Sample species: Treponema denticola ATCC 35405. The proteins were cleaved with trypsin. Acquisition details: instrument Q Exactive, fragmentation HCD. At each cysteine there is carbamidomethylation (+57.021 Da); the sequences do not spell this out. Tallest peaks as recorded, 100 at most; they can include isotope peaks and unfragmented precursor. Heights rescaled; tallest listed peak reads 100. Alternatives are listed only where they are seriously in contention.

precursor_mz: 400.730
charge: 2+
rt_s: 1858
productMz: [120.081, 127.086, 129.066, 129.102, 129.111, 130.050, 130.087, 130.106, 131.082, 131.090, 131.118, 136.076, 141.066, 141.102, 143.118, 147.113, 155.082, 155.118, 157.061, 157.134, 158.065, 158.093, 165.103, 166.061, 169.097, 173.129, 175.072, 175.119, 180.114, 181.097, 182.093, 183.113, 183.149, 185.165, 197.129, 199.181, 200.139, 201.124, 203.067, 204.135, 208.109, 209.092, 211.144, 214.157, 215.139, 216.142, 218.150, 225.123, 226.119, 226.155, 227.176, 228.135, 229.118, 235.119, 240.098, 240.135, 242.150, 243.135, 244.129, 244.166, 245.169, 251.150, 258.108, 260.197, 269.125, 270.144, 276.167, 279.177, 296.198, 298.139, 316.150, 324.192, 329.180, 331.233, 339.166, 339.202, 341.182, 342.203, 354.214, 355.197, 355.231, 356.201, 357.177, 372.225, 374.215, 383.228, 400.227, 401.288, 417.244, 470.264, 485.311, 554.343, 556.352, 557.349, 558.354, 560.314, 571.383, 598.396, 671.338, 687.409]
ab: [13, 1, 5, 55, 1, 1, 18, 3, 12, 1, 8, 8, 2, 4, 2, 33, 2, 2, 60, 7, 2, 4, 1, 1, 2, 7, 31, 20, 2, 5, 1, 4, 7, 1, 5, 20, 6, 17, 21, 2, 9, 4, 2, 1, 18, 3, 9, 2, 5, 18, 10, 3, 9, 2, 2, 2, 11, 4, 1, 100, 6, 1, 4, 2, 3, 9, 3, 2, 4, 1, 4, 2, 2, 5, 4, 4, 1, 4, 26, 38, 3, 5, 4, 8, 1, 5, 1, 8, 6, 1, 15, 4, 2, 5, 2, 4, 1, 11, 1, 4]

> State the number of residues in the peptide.
Residues: 7.

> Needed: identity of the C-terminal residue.
Residue: lysine (K).

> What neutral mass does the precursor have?
It is 799.445 Da, since (m/z − 1.00728) × 2 gives that value.

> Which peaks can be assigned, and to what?
147.113 (y1); 244.166 (y2); 372.225 (y3); 485.311 (y4); 598.396 (y5); 203.067 (b2); 316.150 (b3); 129.102 (y1-18); 130.087 (y1-17); 226.155 (y2-18); 354.214 (y3-18); 355.197 (y3-17); 298.139 (b3-18); 175.072 (a2); 339.202 (internal-IQP); 342.203 (internal-DLI); 470.264 (internal-DLIQ); 131.090 (y1-17 isotope); 245.169 (y2 isotope); 356.201 (y3-17 isotope)

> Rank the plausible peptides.
SDLIQPK
Certainty: 99%

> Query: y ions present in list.
y1, y2, y3, y4 and y5.

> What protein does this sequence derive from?
Histidine--tRNA ligase (hisS, P60920), residues 2 to 8.

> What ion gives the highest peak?
At m/z 244.166 the ion is y2, which denotes the last 2 residues (PK), charge 1+.